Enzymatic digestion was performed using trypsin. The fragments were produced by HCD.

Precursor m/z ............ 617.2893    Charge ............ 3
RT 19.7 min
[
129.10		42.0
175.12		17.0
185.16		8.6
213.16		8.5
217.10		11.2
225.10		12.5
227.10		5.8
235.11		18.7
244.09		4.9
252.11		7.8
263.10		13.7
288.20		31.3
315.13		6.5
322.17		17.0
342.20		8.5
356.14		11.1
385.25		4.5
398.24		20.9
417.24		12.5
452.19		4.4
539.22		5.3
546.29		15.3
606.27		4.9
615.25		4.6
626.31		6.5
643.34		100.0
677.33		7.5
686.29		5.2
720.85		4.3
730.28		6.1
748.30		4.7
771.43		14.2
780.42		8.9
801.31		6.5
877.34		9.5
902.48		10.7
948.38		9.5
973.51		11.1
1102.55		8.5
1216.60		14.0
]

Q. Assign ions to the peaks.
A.
m/z 175.12: y1 +R
m/z 288.20: y2 +I
m/z 417.24: y3 +E
m/z 546.29: y4 +E
m/z 643.34: y5 +P
m/z 322.17: y5++
m/z 771.43: y6 +K
m/z 902.48: y7 +M
m/z 973.51: y8 +A
m/z 1102.55: y9 +E
m/z 1216.60: y10 +N
m/z 677.33: y11++ +H
m/z 720.85: y12++ +S
m/z 263.10: b2 +FD
m/z 748.30: b6
m/z 877.34: b7 +E
m/z 948.38: b8 +A
m/z 626.31: y5-NH3
m/z 235.11: a2
m/z 225.10: SH internal
m/z 227.10: PE internal
m/z 244.09: NE internal
m/z 252.11: HN internal
m/z 315.13: NEA internal
m/z 356.14: PEE internal
m/z 452.19: HNEA internal

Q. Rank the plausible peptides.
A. FDFSHNEAMKPEEIR [confident, 99%]

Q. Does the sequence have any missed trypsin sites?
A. No missed cleavages.